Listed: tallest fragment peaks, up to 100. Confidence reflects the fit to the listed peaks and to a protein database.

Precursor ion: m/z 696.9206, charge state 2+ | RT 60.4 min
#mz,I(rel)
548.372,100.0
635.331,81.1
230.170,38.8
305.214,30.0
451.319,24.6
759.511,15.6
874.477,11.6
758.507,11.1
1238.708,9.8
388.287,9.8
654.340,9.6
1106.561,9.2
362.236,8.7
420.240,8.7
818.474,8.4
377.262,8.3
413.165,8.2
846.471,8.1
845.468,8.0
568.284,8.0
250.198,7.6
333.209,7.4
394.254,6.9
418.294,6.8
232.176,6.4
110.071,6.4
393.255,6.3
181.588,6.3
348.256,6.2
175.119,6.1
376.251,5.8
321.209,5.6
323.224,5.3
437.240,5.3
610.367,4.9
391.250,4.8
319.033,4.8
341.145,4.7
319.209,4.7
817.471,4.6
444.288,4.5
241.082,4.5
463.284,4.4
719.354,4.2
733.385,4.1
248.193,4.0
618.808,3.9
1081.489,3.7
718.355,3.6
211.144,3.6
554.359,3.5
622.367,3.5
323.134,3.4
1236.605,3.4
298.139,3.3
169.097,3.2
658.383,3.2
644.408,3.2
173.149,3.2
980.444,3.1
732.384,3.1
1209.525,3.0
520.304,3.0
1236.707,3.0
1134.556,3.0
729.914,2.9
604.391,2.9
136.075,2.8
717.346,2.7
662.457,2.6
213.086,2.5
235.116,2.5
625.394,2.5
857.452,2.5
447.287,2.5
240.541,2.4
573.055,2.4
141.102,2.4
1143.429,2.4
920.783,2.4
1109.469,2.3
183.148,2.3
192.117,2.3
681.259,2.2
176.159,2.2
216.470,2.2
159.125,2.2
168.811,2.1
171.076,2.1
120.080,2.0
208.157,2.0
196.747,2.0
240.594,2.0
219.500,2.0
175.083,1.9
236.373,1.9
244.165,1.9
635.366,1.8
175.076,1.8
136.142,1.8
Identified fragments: y2+ = 548.372, b4+ = 635.331, tag ion = 305.214, y1+ = 451.319, y4+ = 758.507, b1+ = 362.236, b6+ isotope = 846.471, b6+ = 845.468, a6+ = 817.471, b2+ = 463.284, b5+ = 732.384, b3+ = 520.304
Potential peptides:
#1 (tmtpro)-GTGDPLPK(tmtpro) [near certain, 99%]
Share of listed intensity explained: 41%; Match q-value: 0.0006; Protein match: Elongin-A (Eloa, Q8CB77); Species: Mus musculus; Measured neutral mass: 1391.827 Da; Residues the ladder does not order: none

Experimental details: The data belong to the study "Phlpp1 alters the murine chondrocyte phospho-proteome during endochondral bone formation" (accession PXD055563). The biological source of the sample is Mus musculus. Sample conditions: material: chondrocytes; extract: total protein (unenriched); fraction: 03. The sample was digested using trypsin. The experiment used Orbitrap Fusion Lumos as its mass spectrometer.